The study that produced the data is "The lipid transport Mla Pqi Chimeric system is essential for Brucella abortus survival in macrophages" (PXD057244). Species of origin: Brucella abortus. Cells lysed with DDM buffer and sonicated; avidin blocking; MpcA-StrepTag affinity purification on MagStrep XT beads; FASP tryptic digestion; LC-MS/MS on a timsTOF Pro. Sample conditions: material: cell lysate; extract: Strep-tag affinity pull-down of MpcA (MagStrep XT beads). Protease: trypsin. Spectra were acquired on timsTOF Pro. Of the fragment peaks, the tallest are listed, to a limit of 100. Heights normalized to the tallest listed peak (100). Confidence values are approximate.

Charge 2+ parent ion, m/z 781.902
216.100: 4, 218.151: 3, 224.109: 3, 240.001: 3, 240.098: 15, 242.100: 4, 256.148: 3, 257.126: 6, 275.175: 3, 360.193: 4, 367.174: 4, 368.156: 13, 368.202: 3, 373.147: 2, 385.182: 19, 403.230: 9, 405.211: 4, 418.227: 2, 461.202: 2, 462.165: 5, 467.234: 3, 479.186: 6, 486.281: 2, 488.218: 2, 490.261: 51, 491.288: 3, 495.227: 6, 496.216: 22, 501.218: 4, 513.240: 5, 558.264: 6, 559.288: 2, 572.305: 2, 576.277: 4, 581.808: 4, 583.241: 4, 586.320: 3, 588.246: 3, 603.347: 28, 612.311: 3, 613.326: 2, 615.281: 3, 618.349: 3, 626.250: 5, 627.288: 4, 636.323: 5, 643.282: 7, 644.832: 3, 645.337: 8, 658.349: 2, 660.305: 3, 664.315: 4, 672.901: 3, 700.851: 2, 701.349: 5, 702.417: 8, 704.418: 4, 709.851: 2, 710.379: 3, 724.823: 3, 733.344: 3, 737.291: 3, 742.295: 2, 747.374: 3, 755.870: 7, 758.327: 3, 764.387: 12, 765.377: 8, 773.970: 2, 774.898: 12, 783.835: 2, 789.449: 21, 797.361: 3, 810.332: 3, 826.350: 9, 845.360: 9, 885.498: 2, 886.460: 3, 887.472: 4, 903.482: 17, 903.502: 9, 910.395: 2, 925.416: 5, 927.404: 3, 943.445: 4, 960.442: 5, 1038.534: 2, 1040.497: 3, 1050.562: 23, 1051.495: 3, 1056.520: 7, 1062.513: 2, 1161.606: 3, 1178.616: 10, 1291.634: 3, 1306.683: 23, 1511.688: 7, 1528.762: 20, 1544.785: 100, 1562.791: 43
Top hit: QQQQFNSVISQGAK
ID confidence: very strong, 99%
Modifications: none | Molecular formula: C66H107N21O23 | Theoretical neutral mass: 1561.7849 Da | Backbone bonds with an ion: 11 of 13 | From protein: Hypothetical sugar ABC transporter periplasmic sugar-binding protein (BruAb2_0915, Q576Y3) | Position in protein: 75-88 | Taxon: Brucella abortus | Observed mass: 1561.789 Da
Identified fragments:
| m/z | ion |
|---|---|
| 216.100 | int SQ |
| 218.151 | y2 |
| 240.098 | b2-NH3 |
| 257.126 | b2 |
| 275.175 | y3 |
| 367.174 | b3-H2O |
| 368.156 | b3-NH3 |
| 385.182 | b3 |
| 403.230 | y4 |
| 490.261 | y5 |
| 495.227 | b4-H2O |
| 496.216 | b4-NH3 |
| 513.240 | b4 |
| 586.320 | y6-NH3 |
| 603.347 | y6 |
| 643.282 | b5-NH3 |
| 644.832 | y12-H2O²⁺ |
| 645.337 | y12-NH3²⁺ |
| 660.305 | b5 |
| 702.417 | y7 |
| 789.449 | y8 |
| 886.460 | y9-NH3 |
| 903.482 | y9 |
| 943.445 | b8-NH3 |
| 960.442 | b8 |
| 1050.562 | y10 |
| 1056.520 | b9-NH3 |
| 1161.606 | y11-NH3 |
| 1178.616 | y11 |
| 1306.683 | y12 |
| 1562.791 | p |